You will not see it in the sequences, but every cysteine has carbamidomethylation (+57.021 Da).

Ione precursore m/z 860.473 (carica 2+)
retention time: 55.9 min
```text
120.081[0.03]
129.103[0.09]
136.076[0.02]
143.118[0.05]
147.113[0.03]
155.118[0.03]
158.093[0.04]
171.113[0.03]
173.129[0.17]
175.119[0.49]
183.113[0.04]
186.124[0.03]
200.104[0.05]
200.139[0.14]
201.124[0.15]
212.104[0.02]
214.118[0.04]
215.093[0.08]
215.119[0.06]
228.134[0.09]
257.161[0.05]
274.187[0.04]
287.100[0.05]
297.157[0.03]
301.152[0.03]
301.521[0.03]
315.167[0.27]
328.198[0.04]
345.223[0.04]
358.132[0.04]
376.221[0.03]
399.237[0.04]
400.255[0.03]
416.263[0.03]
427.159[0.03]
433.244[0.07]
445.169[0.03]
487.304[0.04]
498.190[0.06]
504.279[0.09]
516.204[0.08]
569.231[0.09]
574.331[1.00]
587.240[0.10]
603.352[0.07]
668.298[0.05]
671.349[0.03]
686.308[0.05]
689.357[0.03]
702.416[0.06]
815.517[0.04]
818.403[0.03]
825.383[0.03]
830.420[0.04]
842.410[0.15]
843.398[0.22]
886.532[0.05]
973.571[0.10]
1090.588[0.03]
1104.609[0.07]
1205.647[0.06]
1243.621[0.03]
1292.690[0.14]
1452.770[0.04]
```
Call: TVNISTMSAIVVAGTGAK - very strong, 99%
Modified residues: none; Formula: C73H130N20O25S; Monoisotopic mass: 1718.9237 Da; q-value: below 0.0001; Measured neutral mass: 1718.931 Da; Order not fixed by the main ion series: T1-V2, S5-T6, A9-I10, T15-A17
Fragment annotation: y1-H2O = 129.103, y1 = 147.113, a2 = 173.129, b2-H2O = 183.113, y2-H2O = 200.139, b2 = 201.124, int. VAG = 228.134, y3-H2O = 257.161, b3-H2O = 297.157, b3 = 315.167, y4 = 376.221, y5 = 433.244, y6 = 504.279, y7 = 603.352, y8 = 702.416, y10 = 886.532, y11 = 973.571, y12 = 1104.609, y14 = 1292.690

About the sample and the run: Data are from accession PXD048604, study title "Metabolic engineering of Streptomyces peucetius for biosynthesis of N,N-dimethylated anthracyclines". The sample was sourced from Streptomyces peucetius subsp. caesius. Peptides were generated by digestion with trypsin. Spectra were acquired by HCD fragmentation; the instrument was Q Exactive HF.